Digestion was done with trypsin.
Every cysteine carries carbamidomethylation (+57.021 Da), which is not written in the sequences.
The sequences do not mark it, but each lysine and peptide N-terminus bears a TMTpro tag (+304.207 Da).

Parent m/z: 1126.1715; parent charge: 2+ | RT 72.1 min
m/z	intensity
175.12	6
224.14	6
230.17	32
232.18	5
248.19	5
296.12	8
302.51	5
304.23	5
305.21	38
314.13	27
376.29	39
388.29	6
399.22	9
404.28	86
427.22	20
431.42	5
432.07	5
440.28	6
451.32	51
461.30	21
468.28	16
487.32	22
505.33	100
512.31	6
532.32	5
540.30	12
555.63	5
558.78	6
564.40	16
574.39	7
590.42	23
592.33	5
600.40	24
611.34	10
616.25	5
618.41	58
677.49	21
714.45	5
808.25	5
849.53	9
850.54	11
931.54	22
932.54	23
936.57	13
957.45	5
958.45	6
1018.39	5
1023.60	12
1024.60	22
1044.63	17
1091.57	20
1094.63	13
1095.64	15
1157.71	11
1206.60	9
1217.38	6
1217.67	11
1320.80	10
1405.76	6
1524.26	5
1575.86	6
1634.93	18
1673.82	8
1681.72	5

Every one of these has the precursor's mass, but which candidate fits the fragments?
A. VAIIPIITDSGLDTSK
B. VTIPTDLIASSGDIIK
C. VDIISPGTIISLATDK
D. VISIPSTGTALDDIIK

Best fit: B

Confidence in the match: 99%
Ions assigned: 451.32 = y1; 564.40 = y2; 677.49 = y3; 849.53 = y5; 936.57 = y6; 1023.60 = y7; 1094.63 = y8; 1320.80 = y10; 404.28 = b1; 505.33 = b2; 618.41 = b3; 931.54 = b6; 1044.63 = b7; 1157.71 = b8; 487.32 = b2-H2O; 600.40 = b3-H2O; 376.29 = a1; 590.42 = a3; 296.12 = internal-PTD-H2O; 314.13 = internal-PTD; 399.22 = internal-GDII; 427.22 = internal-IPTD; 540.30 = internal-PTDLI; 611.34 = internal-PTDLIA; 305.21 = whole tag; 932.54 = b6 iso1; 1095.64 = y8 iso1